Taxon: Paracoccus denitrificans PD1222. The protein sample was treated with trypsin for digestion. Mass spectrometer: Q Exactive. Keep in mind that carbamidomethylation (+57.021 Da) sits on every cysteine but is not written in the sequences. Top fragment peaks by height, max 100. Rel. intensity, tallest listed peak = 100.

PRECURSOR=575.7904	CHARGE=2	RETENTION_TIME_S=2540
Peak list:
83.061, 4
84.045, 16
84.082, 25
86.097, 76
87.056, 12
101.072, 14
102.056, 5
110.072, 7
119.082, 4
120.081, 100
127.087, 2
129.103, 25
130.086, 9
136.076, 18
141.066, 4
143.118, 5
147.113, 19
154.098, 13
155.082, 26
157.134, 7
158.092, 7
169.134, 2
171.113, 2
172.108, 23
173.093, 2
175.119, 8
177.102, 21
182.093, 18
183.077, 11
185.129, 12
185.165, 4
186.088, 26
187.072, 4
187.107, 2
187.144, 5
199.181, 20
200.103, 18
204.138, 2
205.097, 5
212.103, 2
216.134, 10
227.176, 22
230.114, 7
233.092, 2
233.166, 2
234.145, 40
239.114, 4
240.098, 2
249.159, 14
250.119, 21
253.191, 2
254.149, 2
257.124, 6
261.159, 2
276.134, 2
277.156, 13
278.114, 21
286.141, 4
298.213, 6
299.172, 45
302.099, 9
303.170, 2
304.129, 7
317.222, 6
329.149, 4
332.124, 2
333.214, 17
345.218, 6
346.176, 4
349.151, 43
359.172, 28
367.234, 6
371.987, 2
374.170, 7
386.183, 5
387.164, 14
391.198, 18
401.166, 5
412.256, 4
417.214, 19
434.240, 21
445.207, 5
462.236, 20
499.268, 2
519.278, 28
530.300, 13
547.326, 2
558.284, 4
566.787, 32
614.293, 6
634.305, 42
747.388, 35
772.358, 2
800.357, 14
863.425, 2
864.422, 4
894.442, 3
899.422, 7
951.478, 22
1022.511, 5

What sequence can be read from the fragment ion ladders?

The precursor is at m/z 575.7904, its charge is 2+, and its neutral mass is 1149.566 Da.

Beginning at water plus a proton (19.018), read the y ions from the C-terminus:
y1 147.113: +128.095 = K
y2 234.145: +87.032 = S
y3 333.214: +99.069 = V
y 519.278: +186.064 = possibly W, or A + D, or E + G (order not shown)
y 634.305: +115.027 = D
y 747.388: +113.083 = L/I
y 951.478: +204.090 = possibly F + G (order not shown)
y 1022.511: +71.033 = A
Last y ion to MH+: 128.06 = Q

b ladder, read from the N-terminal end, beginning with a proton (1.007):
b2 200.103: +199.096 = possibly A + Q (order not shown)
b3 257.124: +57.021 = G

b 257.124 plus y 747.388 differs from the neutral mass plus two protons by 147.07 = F

That gives QAGFLD<gap 186.064>VSK; these steps do not settle the rest. L is written for L/I.

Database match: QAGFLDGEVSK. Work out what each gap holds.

- GE: calculated 186.064, observed 186.064
Calculated mass 1149.567 Da; observed 1149.566 Da.

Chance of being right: 0.99
Fragment matches: 84.045 (imm. E-H2O) | 84.082 (imm. K-NH3) | 86.097 (imm. L/I) | 101.072 (a1) | 102.056 (imm. E) | 120.081 (imm. F) | 129.103 (y1-H2O) | 130.086 (y1-NH3) | 147.113 (y1) | 172.108 (a2) | 177.102 (int GF-CO) | 182.093 (b2-H2O) | 183.077 (b2-NH3) | 187.072 (int GE) | 187.107 (int VS) | 200.103 (b2) | 205.097 (int GF) | 216.134 (y2-H2O) | 233.166 (int FL-CO) | 234.145 (y2) | 239.114 (b3-H2O) | 240.098 (b3-NH3) | 257.124 (b3) | 261.159 (int FL) | 276.134 (int AGF) | 286.141 (int LDG) | 302.099 (int DGE) | 333.214 (y3) | 386.183 (b4-H2O) | 387.164 (b4-NH3) | 401.166 (int DGEV) | 499.268 (b5-H2O) | 519.278 (y5) | 566.787 (prec-H2O²⁺) | 614.293 (b6-H2O) | 634.305 (y6) | 747.388 (y7) | 800.357 (b8-H2O) | 899.422 (b9-H2O) | 951.478 (y9) | 1022.511 (y10)